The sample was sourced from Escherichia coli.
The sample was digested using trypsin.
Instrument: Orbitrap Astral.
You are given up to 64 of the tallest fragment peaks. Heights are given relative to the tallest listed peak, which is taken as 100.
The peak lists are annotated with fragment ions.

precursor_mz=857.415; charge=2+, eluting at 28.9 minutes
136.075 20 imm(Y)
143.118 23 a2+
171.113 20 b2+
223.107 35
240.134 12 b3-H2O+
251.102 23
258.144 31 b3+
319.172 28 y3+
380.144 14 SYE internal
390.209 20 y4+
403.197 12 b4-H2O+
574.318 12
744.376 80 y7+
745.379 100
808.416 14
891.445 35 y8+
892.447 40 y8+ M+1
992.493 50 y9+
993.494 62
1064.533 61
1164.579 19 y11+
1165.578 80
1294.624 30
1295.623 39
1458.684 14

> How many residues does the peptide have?
Number of residues: 16.

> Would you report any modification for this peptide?
The answer is no.

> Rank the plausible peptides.
1. GISYETATFPWAASGR, probability 99%

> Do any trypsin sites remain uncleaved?
Missed sites: 0.

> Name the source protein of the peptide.
Dihydrolipoyl dehydrogenase (lpdA, P0A9P2), residues 371 to 386.